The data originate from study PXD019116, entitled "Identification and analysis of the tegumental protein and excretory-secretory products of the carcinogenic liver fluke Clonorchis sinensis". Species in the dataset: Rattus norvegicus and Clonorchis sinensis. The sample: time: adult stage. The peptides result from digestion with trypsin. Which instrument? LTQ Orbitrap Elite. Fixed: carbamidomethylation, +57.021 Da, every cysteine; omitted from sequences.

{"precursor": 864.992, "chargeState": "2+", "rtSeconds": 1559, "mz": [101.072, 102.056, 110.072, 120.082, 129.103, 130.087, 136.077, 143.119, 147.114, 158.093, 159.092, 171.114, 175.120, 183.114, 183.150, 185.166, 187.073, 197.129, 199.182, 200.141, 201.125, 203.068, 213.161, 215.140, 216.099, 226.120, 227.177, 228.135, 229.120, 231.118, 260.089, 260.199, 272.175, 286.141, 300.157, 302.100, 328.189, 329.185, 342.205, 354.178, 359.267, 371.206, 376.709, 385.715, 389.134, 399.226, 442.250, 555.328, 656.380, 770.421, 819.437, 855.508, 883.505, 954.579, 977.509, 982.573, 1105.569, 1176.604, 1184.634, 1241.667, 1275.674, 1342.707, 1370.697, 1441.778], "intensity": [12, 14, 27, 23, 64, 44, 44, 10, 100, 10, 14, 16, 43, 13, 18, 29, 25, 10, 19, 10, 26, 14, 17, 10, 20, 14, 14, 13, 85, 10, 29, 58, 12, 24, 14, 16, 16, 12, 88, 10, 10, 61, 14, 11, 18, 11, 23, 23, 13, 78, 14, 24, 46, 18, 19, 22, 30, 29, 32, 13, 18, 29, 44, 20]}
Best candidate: RVDALTNLVSDGEVIK (very strong, 99%)
Mods: none
Elemental formula: C74H129N21O26
Calculated monoisotopic mass: 1727.9418 Da
Intensity explained: 50%
Precursor neutral mass: 1727.969 Da
Residues whose order the peaks leave open: R1-D3, A4-L5, S10-D11
Interpreted peaks: 147.114 is y1, 260.199 is y2, 359.267 is y3, 371.206 is b3, 555.328 is b5, 656.380 is b6, 770.421 is b7, 883.505 is b8, 982.573 is b9, 1184.634 is b11, 1241.667 is b12, 1370.697 is b13, 129.103 is y1-18, 130.087 is y1-17, 354.178 is b3-17, 855.508 is a8, 954.579 is a9, 1342.707 is a13, 260.089 is internal SDG, 286.141 is internal VDA, 300.157 is internal DAL, 302.100 is internal DGE, 329.185 is internal LTN, 389.134 is internal SDGE, 399.226 is internal VDAL, 102.056 is imm E
Likely co-fragmented peptide: LDLIVAGAGTGGTATGLSR [z=2] - 175.120 is y1, 229.120 is b2, 342.205 is b3, 819.437 is y9, 977.509 is y11, 1105.569 is y13, 1176.604 is y14, 1275.674 is y15